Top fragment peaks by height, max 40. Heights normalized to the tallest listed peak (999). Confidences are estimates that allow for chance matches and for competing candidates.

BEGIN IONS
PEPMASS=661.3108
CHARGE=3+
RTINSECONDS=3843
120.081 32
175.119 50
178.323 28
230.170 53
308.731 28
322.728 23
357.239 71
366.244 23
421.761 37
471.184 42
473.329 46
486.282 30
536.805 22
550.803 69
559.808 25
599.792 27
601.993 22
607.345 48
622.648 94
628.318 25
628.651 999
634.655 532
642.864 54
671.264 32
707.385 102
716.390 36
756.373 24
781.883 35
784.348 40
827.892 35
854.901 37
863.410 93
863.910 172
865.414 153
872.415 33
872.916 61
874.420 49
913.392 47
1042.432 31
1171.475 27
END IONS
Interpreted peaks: 175.119 -> y1 +R, 471.184 -> y3 +C(mmts)F, 671.264 -> y5 +AE, 784.348 -> y6 +L, 913.392 -> y7 +E, 1042.432 -> y8 +E, 1171.475 -> y9 +E, 322.728 -> b2++ +(tmt)-GK(tmt), 599.792 -> b6++, 756.373 -> b9++ +LAE, 357.239 -> b3-H3PO4++, 421.761 -> b4-H3PO4++, 486.282 -> b5-H3PO4++, 550.803 -> b6-H3PO4++, 607.345 -> b7-H3PO4++, 642.864 -> b8-H3PO4++, 707.385 -> b9-H3PO4++, 781.883 -> b10-H3PO4++, 628.651 -> prec-H3PO4+++, 120.081 -> immonium F, 230.170 -> whole tag
Rank 1: (tmt)-GK(tmt)S(ph)EEELAEC(mmts)FR
ID confidence: 0.99
Modifications: a TMT 6/10/11-plex tag on the N-terminus, a TMT 6/10/11-plex tag on K2, phosphorylation on S3 and methylthio (MMTS) blocking on C10
Calculated mass: 1980.9092 Da
Precursor error: +0.7 ppm
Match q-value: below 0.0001
From protein: Troponin C, skeletal muscle (Tnnc2, P20801)
Organism: Mus musculus
Neutral mass: 1980.911 Da
Order not shown by the fragments: G1-K2, A8-E9, C10-F11

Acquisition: This one is from Mus musculus. Recorded for this sample: strain: C57BL/6J; material: quadriceps muscle; extract: TiO2 phosphopeptide enrichment (acetyl-lysine flow-through); sex: male; mixed groups: young, aged, aged + Corylin, pooled reference. Proteolysis: trypsin. Which instrument? Orbitrap Fusion Lumos.